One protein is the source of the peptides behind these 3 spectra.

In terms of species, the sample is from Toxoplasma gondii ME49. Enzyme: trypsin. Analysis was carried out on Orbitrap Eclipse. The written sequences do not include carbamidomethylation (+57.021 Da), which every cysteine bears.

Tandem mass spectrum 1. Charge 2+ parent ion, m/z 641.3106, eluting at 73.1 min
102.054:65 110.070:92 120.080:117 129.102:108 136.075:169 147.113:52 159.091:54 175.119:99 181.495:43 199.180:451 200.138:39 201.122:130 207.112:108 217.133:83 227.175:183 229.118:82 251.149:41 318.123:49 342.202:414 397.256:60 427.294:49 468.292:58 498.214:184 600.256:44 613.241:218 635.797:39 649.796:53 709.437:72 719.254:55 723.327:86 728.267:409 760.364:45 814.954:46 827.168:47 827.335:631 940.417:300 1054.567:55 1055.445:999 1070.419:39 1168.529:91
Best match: LLDIVDDYCR [secure, 99%]
Ion assignments:
mz,ion
136.075,Imm-Y
175.119,y1
199.180,a2
201.122,int LD-28
227.175,b2
229.118,int LD
318.123,y2-17
342.202,b3
498.214,y3
613.241,y4
728.267,y5
827.335,y6
940.417,y7
1055.445,y8
1168.529,y9

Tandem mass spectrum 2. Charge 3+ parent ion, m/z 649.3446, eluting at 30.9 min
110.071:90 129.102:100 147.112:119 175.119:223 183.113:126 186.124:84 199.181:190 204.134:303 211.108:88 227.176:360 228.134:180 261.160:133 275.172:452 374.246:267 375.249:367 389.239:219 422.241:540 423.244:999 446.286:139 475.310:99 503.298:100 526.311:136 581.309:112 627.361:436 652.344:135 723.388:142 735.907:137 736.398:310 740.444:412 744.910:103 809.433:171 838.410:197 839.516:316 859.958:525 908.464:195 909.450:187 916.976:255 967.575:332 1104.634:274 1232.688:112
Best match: LNTEQQQHQVITTLHR [secure, 99%]
Ion assignments:
mz,ion
110.071,Imm-H
175.119,y1
211.108,b2-17
228.134,b2
526.311,y4
627.361,y5
735.907,y12-18(2+)
736.398,y12-17(2+)
740.444,y6
744.910,y12(2+)
809.433,y13(2+)
839.516,y7
859.958,y14(2+)
908.464,y15-17(2+)
916.976,y15(2+)
967.575,y8
1104.634,y9
1232.688,y10
Apparently also in the isolation window: SGDEADAAFSATR (2+), giving y5 581.309, y6 652.344, y7 723.388, y8 838.410, y9 909.450

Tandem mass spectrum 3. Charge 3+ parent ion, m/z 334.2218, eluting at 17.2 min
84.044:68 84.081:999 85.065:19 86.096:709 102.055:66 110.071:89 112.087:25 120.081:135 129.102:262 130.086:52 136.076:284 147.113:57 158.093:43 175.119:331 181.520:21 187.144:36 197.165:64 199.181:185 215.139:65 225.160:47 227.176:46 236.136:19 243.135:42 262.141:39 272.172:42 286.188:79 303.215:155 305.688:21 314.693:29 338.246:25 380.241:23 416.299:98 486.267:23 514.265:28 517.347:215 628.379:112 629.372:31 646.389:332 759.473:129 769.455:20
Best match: KLLETLKR [secure, 99%]
Ion assignments:
mz,ion
84.044,Imm-E-18
84.081,Imm-K-17
86.096,Imm-L/I
102.055,Imm-E
112.087,Imm-R-17
158.093,y1-17
175.119,y1
187.144,int TL-28
199.181,int LL-28
215.139,int TL
225.160,b2-17
227.176,int LL
243.135,int LE
286.188,y2-17
303.215,y2
314.693,y5-18(2+)
338.246,b3-17
380.241,y6(2+)
416.299,y3
517.347,y4
628.379,y5-18
646.389,y5
759.473,y6

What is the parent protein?
SWI2/SNF2 ISWI-like (AT hook) (TGME49_273870, S8F5C2).